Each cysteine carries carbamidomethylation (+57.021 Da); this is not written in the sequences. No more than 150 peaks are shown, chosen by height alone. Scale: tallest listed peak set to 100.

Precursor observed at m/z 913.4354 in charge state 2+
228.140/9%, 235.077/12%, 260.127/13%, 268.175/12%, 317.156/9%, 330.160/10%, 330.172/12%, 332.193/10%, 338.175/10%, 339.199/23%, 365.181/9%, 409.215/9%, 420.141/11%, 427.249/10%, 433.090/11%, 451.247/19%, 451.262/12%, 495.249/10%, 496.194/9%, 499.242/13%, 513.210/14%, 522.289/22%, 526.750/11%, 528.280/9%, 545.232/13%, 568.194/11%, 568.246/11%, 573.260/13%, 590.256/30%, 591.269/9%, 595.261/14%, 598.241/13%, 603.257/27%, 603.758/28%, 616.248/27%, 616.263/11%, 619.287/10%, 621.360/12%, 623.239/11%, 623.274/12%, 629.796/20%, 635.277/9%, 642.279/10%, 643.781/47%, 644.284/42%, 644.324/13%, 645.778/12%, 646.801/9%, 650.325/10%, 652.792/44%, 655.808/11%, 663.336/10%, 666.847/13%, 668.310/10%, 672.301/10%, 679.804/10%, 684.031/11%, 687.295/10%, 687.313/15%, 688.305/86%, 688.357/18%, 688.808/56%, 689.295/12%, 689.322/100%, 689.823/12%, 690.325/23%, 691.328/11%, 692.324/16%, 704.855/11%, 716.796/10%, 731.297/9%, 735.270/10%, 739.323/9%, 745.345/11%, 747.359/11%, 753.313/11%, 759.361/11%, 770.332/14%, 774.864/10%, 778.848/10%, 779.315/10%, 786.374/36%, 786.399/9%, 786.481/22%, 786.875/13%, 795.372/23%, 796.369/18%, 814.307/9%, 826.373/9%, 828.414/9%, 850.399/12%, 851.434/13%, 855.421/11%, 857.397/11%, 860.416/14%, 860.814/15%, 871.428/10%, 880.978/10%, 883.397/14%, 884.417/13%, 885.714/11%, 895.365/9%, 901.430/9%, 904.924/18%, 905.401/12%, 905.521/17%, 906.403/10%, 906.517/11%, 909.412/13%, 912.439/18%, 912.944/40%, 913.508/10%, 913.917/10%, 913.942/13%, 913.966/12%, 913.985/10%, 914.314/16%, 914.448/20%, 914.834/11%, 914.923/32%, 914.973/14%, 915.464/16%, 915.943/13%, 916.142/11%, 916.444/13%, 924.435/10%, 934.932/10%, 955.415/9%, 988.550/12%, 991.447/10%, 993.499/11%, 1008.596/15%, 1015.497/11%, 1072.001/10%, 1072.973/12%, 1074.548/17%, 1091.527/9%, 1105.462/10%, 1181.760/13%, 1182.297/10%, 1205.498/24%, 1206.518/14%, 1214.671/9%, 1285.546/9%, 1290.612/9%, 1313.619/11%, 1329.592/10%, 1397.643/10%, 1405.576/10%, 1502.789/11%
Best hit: SM(+15.99)QGGLVGNDETVALTAF
ID confidence: 85%
PTMs: oxidation on M2 | Theoretical neutral mass: 1824.8564 Da | Precursor mass error: -0.1 ppm | Matched intensity: 13% | Cleavages seen: 8 of 17 | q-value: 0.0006 | Residues whose order the peaks leave open: S1-M2, Q3-L6, G8-D10, E11-T12, T16-F18
Matched peaks: b2 at 235.077 | y3 at 338.175 | y4 at 451.262 | y5 at 522.289 | b6 at 590.256 | y6 at 621.360 | b7-NH3 at 672.301 | b7 at 689.322 | b7 M+1 at 690.325 | b7 M+2 at 691.328 | y8 at 851.434 | p-NH3++ at 904.924 | b12 at 1205.498

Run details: Taxon: Homo sapiens. Sample details: material: esophagogastric junction tissue. The protease used was trypsin. Instrument = autoflex.